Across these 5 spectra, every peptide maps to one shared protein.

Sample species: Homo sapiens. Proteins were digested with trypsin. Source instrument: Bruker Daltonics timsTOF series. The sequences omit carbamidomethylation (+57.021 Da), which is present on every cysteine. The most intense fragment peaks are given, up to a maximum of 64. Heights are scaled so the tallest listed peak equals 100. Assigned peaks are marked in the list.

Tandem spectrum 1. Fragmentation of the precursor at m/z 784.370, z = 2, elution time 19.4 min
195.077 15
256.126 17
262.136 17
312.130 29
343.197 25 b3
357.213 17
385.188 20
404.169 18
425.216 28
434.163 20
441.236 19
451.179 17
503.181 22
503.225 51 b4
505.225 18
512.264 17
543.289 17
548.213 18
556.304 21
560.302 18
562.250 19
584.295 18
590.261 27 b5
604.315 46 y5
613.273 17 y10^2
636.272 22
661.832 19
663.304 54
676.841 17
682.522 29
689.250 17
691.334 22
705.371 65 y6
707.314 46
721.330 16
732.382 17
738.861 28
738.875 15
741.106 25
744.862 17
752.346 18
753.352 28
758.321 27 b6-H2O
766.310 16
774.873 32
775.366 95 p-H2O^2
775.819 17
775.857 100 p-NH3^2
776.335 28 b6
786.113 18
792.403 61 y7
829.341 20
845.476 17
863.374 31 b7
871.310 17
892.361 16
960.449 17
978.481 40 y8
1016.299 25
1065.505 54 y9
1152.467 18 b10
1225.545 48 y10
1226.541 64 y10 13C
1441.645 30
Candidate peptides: {"KDVCSWSTGMQLR": 0.99}

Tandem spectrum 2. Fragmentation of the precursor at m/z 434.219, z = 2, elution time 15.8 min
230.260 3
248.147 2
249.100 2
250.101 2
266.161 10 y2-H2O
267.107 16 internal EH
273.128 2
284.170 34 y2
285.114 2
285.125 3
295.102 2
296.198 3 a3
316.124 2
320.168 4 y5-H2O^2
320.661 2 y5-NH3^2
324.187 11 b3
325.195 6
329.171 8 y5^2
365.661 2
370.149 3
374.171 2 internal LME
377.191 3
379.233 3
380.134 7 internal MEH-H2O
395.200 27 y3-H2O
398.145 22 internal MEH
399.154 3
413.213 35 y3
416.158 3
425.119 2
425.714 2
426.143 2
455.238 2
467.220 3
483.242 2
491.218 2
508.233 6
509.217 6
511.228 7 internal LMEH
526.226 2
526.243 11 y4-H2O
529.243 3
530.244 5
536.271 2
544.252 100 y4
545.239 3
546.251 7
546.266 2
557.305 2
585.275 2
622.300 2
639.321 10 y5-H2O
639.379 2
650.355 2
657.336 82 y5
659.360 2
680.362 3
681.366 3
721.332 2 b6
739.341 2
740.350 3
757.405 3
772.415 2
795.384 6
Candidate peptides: {"[-17.0265]-QVLMEHK": 0.98}

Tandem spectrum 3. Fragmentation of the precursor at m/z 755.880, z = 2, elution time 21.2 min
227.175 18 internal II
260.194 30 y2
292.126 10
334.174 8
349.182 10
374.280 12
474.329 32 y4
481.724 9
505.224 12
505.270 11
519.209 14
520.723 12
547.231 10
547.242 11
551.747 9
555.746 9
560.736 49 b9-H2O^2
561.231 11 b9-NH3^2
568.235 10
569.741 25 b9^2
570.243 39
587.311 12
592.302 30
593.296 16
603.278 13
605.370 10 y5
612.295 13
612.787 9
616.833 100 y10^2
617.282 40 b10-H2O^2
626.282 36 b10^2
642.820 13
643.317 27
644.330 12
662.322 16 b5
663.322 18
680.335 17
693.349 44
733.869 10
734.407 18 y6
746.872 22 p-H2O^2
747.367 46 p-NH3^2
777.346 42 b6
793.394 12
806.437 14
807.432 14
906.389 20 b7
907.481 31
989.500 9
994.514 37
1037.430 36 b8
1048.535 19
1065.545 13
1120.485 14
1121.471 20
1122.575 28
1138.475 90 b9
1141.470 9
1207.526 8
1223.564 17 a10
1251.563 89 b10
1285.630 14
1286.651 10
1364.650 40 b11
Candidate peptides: {"YDNLRDEMTIIK": 0.99}

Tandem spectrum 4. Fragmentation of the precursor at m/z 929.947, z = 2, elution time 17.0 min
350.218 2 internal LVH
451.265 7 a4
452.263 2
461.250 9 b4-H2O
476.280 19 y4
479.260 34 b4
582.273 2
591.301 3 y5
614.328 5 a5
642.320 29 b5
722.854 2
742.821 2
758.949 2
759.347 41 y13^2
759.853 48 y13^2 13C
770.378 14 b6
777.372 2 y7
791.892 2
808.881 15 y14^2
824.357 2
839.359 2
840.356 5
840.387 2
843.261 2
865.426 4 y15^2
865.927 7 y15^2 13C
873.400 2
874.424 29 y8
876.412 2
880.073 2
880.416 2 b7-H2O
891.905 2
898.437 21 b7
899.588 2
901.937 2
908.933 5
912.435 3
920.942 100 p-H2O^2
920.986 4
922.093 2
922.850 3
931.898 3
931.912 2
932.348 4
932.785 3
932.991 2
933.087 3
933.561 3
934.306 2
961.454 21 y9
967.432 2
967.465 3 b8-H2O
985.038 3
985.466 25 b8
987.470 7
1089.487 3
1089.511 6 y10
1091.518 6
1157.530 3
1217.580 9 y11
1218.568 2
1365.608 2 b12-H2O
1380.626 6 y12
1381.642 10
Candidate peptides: {"ELVHYQQSPGEDTSLR": 0.99}

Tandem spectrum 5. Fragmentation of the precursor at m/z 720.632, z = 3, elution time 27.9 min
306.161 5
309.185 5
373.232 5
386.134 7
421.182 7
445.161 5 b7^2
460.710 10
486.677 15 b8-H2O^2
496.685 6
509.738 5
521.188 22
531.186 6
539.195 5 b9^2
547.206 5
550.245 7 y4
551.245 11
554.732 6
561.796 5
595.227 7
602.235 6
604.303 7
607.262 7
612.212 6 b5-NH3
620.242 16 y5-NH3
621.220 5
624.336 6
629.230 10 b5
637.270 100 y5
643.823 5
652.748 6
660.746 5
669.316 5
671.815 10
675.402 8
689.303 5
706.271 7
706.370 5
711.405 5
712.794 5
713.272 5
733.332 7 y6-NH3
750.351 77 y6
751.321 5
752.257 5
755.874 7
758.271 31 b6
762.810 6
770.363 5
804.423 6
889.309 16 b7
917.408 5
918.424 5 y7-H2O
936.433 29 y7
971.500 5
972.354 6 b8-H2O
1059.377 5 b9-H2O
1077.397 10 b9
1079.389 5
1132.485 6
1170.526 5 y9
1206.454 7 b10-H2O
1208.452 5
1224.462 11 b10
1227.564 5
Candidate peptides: {"HNDDFEMTSFWLSNTCR": 0.99}

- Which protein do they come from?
  Unconventional myosin-Vb (MYO5B, Q9ULV0).